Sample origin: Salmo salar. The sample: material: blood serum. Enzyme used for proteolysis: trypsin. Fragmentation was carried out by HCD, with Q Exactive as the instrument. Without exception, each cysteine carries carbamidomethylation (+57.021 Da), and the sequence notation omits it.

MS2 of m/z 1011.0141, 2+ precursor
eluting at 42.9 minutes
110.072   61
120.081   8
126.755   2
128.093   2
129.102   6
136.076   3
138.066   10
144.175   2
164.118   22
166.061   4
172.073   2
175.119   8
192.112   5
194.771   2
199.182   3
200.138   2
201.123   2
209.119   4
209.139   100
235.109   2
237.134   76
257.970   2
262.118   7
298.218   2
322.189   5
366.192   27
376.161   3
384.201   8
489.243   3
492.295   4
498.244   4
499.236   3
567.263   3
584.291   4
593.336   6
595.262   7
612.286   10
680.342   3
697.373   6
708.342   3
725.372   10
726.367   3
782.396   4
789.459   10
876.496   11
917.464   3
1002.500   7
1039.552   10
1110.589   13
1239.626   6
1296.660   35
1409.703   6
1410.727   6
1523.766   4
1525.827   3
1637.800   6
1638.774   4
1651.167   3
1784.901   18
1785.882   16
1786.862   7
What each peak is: 175.119 (y_1), 322.189 (y_2), 492.295 (y_4), 593.336 (y_5), 789.459 (y_7), 876.496 (y_8), 1039.552 (y_9), 1110.589 (y_10), 1239.626 (y_11), 1296.660 (y_12), 1523.766 (y_14), 1637.800 (y_15), 1784.901 (y_16), 237.134 (b_2), 384.201 (b_3), 498.244 (b_4), 612.286 (b_5), 725.372 (b_6), 782.396 (b_7), 366.192 (b_3-H2O), 595.262 (b_5-NH3), 708.342 (b_6-NH3), 209.139 (a_2), 584.291 (a_5), 697.373 (a_6), 1002.500 (prec-NH3 2+), 201.123 (VT internal), 235.109 (AY internal), 262.118 (FN internal), 376.161 (FNN internal), 489.243 (FNNI internal), 110.072 (Imm-H), 120.081 (Imm-F), 136.076 (Imm-Y)
Peptide candidates:
* HVFNNIGEAYSPVTGIFR, 0.99
Chemical formula: C93H137N25O26 | Precursor error: -1.5 ppm | Share of listed intensity explained: 79% | Cleavages seen: 14 of 17 | Neutral mass: 2020.014 Da | Residues whose order the peaks leave open: H1-V2, P12-V13, G15-I16